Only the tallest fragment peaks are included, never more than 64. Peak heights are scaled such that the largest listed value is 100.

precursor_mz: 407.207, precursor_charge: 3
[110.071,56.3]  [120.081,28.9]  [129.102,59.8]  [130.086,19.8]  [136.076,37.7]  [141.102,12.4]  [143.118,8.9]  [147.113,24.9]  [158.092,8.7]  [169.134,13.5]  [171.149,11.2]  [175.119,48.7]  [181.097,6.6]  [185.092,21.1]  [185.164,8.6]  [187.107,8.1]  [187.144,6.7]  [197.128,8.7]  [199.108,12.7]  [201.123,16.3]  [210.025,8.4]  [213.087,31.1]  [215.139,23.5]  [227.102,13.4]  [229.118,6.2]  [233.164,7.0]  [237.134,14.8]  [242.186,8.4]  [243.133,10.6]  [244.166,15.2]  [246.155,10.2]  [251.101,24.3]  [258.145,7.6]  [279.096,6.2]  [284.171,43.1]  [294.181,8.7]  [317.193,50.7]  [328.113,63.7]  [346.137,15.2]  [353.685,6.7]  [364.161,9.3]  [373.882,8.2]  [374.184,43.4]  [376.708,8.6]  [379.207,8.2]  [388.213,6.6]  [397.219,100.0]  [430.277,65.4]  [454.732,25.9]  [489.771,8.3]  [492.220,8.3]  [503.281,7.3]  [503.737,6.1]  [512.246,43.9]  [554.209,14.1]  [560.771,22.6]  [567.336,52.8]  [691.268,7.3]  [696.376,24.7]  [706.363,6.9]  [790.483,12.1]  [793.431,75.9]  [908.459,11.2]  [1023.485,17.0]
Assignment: VPDDPEHLAAR
How sure: 0.99
Close rivals: n/a
PTMs: none
Formula: C52H82N16O18
Theoretical neutral mass: 1218.5993 Da
Matched intensity: 65%
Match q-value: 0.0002
Protein: Lambda-crystallin homolog (CRYL1, Q9Y2S2)
Protein positions: 288-298
Order taken from the database: none
Explained peaks: [(175.119, "y1"), (246.155, "y2"), (317.193, "y3"), (430.277, "y4"), (567.336, "y5"), (284.171, "y5 2+"), (696.376, "y6"), (793.431, "y7"), (397.219, "y7 2+"), (908.459, "y8"), (454.732, "y8 2+"), (1023.485, "y9"), (512.246, "y9 2+"), (560.771, "y10 2+"), (374.184, "y10 3+"), (197.128, "b2"), (158.092, "y1-NH3"), (388.213, "y7-H2O 2+"), (503.737, "y9-NH3 2+"), (169.134, "a2"), (185.092, "int PD-CO"), (199.108, "int PE-CO"), (213.087, "int PD"), (227.102, "int PE"), (328.113, "int PDD"), (364.161, "int PEH"), (554.209, "int PDDPE"), (691.268, "int PDDPEH"), (110.071, "imm. H")]

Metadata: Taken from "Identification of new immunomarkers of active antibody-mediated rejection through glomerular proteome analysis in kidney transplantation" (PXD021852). Species of origin: Homo sapiens. Experimental condition: material: laser-microdissected glomeruli from FFPE kidney allograft biopsy. Digestion of the proteins employed trypsin. MS instrument: Orbitrap Fusion Lumos.